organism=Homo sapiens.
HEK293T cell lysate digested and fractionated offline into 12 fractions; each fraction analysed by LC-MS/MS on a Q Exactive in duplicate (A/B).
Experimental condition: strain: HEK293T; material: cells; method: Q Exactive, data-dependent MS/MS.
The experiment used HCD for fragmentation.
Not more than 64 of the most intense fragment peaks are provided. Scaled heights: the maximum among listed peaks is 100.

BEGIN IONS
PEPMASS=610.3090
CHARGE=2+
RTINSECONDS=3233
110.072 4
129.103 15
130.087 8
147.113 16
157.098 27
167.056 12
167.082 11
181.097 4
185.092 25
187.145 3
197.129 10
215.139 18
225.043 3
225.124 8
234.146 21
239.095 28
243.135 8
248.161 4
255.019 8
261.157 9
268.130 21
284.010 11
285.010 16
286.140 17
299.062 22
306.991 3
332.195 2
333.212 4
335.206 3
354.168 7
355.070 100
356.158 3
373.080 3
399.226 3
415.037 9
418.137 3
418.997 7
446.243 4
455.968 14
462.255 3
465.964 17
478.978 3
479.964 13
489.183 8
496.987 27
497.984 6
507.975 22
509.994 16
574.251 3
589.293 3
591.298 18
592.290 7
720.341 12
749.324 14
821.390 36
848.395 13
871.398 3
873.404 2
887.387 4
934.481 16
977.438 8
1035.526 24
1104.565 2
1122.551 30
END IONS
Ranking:
#1 PSTLTEEEVSK (99%)
Chemical formula: C51H86N12O22
Theoretical neutral mass: 1218.5980 Da
Precursor mass error: +4.5 ppm
Explained intensity: 40%
Source protein: Monofunctional C1-tetrahydrofolate synthase, mitochondrial (MTHFD1L, Q6UB35)
Neutral mass: 1218.603 Da
Peak labels: 129.103 is y1-H2O+ | 130.087 is y1-NH3+ | 147.113 is y1+ | 157.098 is a2+ | 167.082 is b2-H2O+ | 185.092 is b2+ | 234.146 is y2+ | 268.130 is b3-H2O+ | 286.140 is b3+ | 333.212 is y3+ | 399.226 is b4+ | 462.255 is y4+ | 489.183 is int. TEEE | 591.298 is y5+ | 720.341 is y6+ | 821.390 is y7+ | 887.387 is b8+ | 934.481 is y8+ | 1035.526 is y9+ | 1122.551 is y10+